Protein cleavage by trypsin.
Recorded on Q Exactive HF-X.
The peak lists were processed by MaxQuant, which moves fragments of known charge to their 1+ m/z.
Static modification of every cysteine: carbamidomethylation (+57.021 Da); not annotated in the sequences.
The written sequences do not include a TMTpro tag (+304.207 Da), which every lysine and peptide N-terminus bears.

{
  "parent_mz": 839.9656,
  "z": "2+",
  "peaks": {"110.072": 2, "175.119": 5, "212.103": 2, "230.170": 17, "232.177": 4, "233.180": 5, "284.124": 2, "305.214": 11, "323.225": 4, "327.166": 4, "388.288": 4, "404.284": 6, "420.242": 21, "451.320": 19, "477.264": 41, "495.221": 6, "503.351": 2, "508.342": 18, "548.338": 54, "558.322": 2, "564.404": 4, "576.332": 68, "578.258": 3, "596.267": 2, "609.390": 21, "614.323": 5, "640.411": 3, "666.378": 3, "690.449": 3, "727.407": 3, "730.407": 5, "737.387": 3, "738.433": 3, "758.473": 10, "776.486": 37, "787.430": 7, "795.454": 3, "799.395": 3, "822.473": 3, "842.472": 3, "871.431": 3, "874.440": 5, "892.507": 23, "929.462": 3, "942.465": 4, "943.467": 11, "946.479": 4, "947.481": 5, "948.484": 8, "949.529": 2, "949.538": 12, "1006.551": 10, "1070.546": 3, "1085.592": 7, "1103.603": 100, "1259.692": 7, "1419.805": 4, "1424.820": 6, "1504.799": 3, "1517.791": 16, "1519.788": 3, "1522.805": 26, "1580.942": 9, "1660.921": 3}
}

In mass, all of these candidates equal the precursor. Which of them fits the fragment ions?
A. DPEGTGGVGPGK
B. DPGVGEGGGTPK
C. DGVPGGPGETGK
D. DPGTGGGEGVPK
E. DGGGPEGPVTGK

It is C, DGVPGGPGETGK. Matches among the b and y ions: 4 for A, 6 for B, 16 for C, 3 for D and 7 for E.

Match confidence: 0.99
Ion assignments: 212.103 -> int(PGG), 284.124 -> int(PGE), 305.214 -> cleaved tag, 420.242 -> b1, 451.320 -> y1, 477.264 -> b2, 495.221 -> int(PGGPGE), 508.342 -> y2, 548.338 -> a3, 558.322 -> b3-H2O, 576.332 -> b3, 609.390 -> y3, 730.407 -> b5, 738.433 -> y4, 787.430 -> b6, 795.454 -> y5, 892.507 -> y6, 949.529 -> y7, 1006.551 -> y8, 1070.546 -> b9, 1085.592 -> y9-H2O, 1103.603 -> y9, 1259.692 -> y11